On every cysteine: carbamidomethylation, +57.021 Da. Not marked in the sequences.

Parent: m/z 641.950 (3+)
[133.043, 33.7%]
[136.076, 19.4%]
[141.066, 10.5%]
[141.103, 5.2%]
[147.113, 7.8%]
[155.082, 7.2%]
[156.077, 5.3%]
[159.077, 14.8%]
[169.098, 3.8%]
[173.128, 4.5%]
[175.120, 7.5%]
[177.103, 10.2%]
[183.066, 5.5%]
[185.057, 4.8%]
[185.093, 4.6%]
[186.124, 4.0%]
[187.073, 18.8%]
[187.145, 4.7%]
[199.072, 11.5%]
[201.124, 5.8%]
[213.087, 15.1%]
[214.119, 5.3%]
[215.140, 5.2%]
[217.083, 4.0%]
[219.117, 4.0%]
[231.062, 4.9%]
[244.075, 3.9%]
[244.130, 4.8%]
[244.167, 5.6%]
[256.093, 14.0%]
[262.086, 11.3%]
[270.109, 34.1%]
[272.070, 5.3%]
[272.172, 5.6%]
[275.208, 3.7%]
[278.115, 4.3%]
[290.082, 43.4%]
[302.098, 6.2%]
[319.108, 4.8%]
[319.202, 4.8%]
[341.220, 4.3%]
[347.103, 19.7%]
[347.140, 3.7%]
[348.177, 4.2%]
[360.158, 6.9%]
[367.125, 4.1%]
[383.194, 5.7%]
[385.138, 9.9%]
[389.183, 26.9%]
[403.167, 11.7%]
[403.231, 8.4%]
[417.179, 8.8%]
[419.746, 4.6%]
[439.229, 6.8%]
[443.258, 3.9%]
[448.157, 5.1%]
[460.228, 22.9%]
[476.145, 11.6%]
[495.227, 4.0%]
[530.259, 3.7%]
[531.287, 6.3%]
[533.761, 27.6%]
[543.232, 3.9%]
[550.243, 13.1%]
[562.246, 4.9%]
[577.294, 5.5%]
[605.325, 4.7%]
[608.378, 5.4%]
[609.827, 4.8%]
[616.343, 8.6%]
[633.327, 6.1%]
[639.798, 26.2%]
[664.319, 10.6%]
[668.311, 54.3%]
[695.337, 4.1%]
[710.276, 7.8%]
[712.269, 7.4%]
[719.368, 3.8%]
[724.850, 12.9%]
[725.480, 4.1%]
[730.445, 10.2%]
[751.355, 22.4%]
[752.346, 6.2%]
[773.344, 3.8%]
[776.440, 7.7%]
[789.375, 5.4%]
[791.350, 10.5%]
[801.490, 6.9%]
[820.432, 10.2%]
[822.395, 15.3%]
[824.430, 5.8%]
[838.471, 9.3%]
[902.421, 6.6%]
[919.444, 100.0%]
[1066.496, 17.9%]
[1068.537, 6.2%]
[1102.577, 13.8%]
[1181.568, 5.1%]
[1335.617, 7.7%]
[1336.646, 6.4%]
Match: GECEIGPDFPASSCNRK
Estimated probability: 99%
Mods: only the fixed ones
Elemental formula: C78H122N24O29S2
Matched intensity: 47%
Bonds covered: 12 of 16
Order taken from the database: G1-E2, P7-D8, C14-R16
Assignments: y_1 147.113; y_4 577.294; y_5 664.319; y_6 751.355; y_7 822.395; y_8 919.444; y_8^2 460.228; y_9^2 533.761; y_11^2 639.798; y_12 1335.617; y_12^2 668.311; y_13^2 724.850; y_14^2 789.375; b_2 187.073; b_3 347.103; b_4 476.145; y_8-17 902.421; a_2 159.077; a_3 319.108; internal-GPD 270.109; internal-PDF 360.158; internal-IGPD 383.194; internal-CEI 403.167; internal-GPDF 417.179; C(cam) immonium 133.043

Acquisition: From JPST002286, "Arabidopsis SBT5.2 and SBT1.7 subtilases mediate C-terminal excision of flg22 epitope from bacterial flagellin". Sample details: organism: Arabidopsis thaliana; strain: Columbia; material: submerged culture medium; genotype: wild type; medium: B5 liquid medium with 1% sucrose; extract: Lys-C/trypsin digest. Cleavage enzyme: trypsin. Fragmentation: HCD; instrument: Q Exactive.